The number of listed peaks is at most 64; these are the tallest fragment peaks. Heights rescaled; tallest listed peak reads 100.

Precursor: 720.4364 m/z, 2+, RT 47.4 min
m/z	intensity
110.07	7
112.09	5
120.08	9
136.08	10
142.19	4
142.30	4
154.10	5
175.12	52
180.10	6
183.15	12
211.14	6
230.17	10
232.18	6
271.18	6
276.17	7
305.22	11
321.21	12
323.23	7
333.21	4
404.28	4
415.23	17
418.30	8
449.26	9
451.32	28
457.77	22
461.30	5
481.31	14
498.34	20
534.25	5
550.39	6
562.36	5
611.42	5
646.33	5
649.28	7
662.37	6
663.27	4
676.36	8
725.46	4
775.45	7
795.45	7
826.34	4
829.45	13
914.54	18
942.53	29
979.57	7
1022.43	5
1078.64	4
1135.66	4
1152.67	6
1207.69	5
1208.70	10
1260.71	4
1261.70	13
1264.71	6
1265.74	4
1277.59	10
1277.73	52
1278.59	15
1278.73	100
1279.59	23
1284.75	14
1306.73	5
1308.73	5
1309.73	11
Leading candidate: [TMTpro]-GVTH[Oxidation]NIPLLR
Probability correct: 0.90
Theoretical neutral mass: 1438.8581 Da
Mass error: +0.1 ppm
Intensity explained: 30%
Backbone bonds with an ion: 8 of 9
Organism: Mus musculus
Order not shown by the fragments: P7-L8
Matched peaks: 175.12 is y1, 498.34 is y4, 611.42 is y5, 725.46 is y6, 979.57 is y8, 1078.64 is y9, 461.30 is b2, 562.36 is b3, 829.45 is b5, 415.23 is b5^2, 942.53 is b6, 1152.67 is b8, 271.18 is y2-NH3, 481.31 is y4-NH3, 914.54 is a6, 110.07 is imm. H, 112.09 is imm. R-NH3, 305.22 is whole tag

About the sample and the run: The sample analysed here came from Mus musculus. The sample: extract: streptavidin-enriched biotinylated proteins; fraction: fraction 2. Digestion of the proteins employed trypsin. Fragmented by HCD.